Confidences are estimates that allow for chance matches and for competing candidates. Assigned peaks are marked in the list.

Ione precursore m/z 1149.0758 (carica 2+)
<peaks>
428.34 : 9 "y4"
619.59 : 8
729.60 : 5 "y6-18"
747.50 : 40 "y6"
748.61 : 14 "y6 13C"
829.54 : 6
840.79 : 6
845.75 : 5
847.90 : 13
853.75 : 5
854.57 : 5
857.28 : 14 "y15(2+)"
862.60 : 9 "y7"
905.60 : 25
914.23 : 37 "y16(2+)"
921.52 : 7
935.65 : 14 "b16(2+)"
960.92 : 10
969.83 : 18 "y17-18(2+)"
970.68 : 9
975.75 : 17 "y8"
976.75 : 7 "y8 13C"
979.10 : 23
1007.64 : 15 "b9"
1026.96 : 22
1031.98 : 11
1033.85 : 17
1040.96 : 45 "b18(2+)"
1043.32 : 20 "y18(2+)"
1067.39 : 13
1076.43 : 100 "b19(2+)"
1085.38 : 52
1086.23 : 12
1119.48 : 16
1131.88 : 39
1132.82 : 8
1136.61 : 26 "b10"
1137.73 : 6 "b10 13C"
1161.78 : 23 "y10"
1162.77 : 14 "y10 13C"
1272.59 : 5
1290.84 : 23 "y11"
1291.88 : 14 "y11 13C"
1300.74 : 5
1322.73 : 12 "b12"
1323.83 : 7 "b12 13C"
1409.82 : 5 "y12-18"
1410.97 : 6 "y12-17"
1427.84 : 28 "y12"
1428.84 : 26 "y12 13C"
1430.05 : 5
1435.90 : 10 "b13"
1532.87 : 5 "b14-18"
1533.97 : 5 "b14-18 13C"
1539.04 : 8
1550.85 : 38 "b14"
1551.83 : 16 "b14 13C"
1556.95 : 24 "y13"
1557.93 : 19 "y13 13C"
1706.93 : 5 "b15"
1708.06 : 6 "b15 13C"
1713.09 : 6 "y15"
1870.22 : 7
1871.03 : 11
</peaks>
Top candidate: LVEENGVEHEGELDRYPLAK [0.99]
Modified residues: none
Chemical formula: C100H157N27O35
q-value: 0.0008
Source protein: DNA-directed RNA polymerase subunit beta (rpoB, A6QEJ4)
Residues: 694-713
Protein's organism: Staphylococcus aureus
Stretches of unproven order: L1-V2, G6-V7, G11-E12, P17-L18

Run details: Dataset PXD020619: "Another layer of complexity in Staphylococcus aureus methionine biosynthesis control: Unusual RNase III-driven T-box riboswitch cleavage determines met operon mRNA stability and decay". The specimen is from Staphylococcus aureus subsp. aureus str. Newman. The sample: strain: Newman; material: cells; medium: chemically defined medium without methionine; treatment: methionine addition after methionine deprivation; dose: 10 mM methionine. Enzyme used for proteolysis: trypsin. Fragment m/z values are accurate only to about 0.5.